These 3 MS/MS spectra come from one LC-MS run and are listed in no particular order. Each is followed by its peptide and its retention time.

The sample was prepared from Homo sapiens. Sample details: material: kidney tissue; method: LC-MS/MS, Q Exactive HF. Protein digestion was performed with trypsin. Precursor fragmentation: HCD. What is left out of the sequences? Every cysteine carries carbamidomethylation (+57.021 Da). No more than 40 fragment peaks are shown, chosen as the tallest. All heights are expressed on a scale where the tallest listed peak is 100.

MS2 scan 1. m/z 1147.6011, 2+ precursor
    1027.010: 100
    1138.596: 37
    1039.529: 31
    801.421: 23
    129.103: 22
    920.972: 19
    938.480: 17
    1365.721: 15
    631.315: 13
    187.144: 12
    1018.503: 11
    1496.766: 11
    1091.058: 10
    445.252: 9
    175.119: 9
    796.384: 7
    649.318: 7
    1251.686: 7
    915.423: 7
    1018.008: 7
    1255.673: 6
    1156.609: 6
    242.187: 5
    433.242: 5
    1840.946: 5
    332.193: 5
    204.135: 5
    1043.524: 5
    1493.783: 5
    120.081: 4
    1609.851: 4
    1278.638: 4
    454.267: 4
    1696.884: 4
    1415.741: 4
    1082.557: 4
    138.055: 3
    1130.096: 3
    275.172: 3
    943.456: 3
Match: IKPDGSSLMNIVTHGIGENGVR, 99%
Marked peaks: y1 at 175.12 | b2 at 242.19 | y4 at 445.25 | b4 at 454.27 | y6 at 631.32 | y8 at 801.42 | y18(2+) at 920.97 | y9 at 938.48 | y20-H2O(2+) at 1018.01 | y20-NH3(2+) at 1018.50 | y20(2+) at 1027.01 | y10 at 1039.53 | b10 at 1043.52 | y21(2+) at 1091.06 | y11 at 1138.60 | b11 at 1156.61 | y12 at 1251.69 | b12 at 1255.67 | y13 at 1365.72 | b14 at 1493.78 | y14 at 1496.77 | y15 at 1609.85 | y16 at 1696.88 | y18 at 1840.95
Retention time: 75.6 min

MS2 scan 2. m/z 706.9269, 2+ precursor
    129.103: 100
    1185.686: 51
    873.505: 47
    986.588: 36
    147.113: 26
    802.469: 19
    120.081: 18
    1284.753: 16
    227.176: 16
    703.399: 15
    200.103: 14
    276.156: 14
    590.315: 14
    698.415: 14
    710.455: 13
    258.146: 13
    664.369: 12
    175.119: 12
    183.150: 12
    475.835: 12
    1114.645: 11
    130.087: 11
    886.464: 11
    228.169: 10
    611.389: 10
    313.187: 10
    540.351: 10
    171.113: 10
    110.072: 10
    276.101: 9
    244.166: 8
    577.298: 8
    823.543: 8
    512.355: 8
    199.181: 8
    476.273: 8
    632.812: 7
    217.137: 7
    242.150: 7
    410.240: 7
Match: KVAQLAVINSLEK, 99%
Marked peaks: y1-H2O at 129.10 | y1-NH3 at 130.09 | y1 at 147.11 | internal VA at 171.11 | internal AQ at 200.10 | b2 at 228.17 | internal QL at 242.15 | y2-H2O at 258.15 | y2 at 276.16 | internal AQL at 313.19 | b4-NH3 at 410.24 | y4 at 476.27 | a5 at 512.36 | b5 at 540.35 | y5 at 590.32 | b6 at 611.39 | prec-NH3(2+) at 698.42 | y6 at 703.40 | b7 at 710.46 | y7 at 802.47 | b8 at 823.54 | y8 at 873.51 | y9 at 986.59 | y10 at 1114.65 | y11 at 1185.69 | y12 at 1284.75
Retention time: 55.8 min

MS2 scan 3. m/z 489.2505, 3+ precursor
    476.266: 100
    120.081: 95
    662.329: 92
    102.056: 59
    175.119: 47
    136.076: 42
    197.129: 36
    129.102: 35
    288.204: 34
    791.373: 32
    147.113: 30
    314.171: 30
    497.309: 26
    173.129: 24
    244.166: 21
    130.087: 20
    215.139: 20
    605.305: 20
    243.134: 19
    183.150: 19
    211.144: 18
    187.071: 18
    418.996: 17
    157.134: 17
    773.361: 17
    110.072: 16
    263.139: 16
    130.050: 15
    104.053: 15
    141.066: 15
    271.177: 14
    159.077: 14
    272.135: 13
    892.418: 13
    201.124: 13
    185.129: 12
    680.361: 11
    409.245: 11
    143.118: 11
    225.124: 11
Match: ELALFTEGEGMLR, 99%
Marked peaks: a1 at 102.06 | imm(M) at 104.05 | imm(F) at 120.08 | internal LA-CO at 157.13 | internal EG-CO at 159.08 | y1 at 175.12 | internal LA at 185.13 | internal EG at 187.07 | a2 at 215.14 | b2-H2O at 225.12 | b2 at 243.13 | y2-NH3 at 271.18 | y2 at 288.20 | b3 at 314.17 | b4-H2O at 409.25 | y4 at 476.27 | y5 at 605.31 | y6 at 662.33 | y7-H2O at 773.36 | y7 at 791.37 | y8 at 892.42
Retention time: 86.5 min